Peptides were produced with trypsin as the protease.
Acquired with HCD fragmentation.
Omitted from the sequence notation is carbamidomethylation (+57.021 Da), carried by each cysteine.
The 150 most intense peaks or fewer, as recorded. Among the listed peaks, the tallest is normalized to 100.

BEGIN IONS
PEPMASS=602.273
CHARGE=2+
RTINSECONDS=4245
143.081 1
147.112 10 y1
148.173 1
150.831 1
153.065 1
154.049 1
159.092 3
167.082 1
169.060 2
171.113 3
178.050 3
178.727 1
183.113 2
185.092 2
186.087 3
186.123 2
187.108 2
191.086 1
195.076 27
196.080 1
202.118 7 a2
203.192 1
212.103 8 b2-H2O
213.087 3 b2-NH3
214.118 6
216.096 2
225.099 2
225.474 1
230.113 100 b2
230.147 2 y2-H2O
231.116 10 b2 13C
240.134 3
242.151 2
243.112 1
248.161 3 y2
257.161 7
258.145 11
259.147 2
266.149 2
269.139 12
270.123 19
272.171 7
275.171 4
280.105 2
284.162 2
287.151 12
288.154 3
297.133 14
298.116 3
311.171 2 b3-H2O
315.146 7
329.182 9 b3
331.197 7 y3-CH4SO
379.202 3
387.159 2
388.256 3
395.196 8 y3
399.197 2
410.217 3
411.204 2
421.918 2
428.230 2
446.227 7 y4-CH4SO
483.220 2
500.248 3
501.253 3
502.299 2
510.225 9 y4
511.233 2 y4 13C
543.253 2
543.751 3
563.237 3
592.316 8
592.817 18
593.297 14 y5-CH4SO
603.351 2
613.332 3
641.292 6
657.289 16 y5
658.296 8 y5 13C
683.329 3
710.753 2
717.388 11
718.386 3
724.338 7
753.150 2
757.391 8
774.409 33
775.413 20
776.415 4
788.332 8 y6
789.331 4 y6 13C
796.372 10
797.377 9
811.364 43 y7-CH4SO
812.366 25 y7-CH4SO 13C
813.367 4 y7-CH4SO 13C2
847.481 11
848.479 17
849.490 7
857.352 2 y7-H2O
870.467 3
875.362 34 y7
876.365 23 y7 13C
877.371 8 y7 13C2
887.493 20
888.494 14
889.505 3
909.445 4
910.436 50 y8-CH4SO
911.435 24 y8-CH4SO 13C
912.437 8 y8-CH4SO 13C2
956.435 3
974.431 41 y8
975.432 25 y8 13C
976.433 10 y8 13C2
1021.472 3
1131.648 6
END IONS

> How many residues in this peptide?
Length: 10 residues.

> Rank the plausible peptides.
TQVSMFDM(+15.99)TK
Posterior probability: 0.99
Close rivals: n/a

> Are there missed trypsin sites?
Missed cleavages: none.